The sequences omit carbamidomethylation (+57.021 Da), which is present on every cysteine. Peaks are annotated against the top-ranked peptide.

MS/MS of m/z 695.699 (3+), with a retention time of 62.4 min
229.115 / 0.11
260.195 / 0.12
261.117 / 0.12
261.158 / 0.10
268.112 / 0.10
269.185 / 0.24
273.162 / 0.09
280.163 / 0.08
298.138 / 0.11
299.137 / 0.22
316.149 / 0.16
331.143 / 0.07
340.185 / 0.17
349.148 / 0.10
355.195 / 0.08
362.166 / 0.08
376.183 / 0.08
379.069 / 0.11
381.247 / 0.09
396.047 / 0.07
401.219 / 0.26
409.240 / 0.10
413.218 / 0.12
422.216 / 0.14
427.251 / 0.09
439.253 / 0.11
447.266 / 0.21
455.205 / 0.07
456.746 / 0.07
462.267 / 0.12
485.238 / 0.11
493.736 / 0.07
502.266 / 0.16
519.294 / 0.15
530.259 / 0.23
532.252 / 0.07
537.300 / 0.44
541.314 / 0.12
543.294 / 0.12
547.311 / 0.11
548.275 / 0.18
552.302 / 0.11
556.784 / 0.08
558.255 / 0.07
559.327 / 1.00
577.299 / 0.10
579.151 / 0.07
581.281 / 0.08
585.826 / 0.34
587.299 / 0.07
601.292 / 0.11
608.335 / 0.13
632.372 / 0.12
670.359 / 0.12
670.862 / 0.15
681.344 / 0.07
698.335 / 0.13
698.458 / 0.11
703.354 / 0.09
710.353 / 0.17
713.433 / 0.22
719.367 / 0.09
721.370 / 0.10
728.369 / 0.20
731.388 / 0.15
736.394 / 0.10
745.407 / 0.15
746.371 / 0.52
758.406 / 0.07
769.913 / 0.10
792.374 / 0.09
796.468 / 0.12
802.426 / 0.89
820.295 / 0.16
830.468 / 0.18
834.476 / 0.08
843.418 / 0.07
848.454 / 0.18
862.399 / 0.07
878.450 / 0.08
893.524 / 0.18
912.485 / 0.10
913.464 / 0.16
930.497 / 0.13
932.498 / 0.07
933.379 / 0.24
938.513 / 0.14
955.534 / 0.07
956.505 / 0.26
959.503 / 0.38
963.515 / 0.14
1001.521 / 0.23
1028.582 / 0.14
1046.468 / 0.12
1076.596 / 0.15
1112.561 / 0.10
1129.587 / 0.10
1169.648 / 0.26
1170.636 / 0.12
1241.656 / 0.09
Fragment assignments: 260.20 = y2 +LK | 462.27 = y4 +MA | 559.33 = y5 +P | 280.16 = y5^2 | 745.41 = y6 +W | 802.43 = y7 +G | 930.50 = y8 +Q | 1001.52 = y9 +A | 1129.59 = y10 +Q | 670.36 = y12^2 +PI | 548.28 = b5 | 746.37 = b7 +PT | 843.42 = b8 +P | 956.51 = b9 +I | 913.46 = y8-NH3 | 1112.56 = y10-NH3 | 556.78 = y10-NH3^2 | 401.22 = b4-H2O | 530.26 = b5-H2O | 728.37 = b7-H2O | 938.51 = b9-H2O | 413.22 = int(PMAL) | 537.30 = int(PTPIQ) | 608.34 = int(PTPIQA) | 670.86 = y12^2+i
Top hit: LGFTEPTPIQAQGWPMALK
Probability: 99%
Elemental formula: C97H149N23O26S
Calculated monoisotopic mass: 2084.0765 Da
Explained intensity: 39%
Bond coverage: 11 of 18
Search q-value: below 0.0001
Precursor neutral mass: 2084.075 Da

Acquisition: Sample organism: Arabidopsis thaliana. Conditions of this sample: extract: IgG bead affinity purification, in-gel tryptic digest. Enzymatic digestion was performed using trypsin. The mass spectrometer was maXis.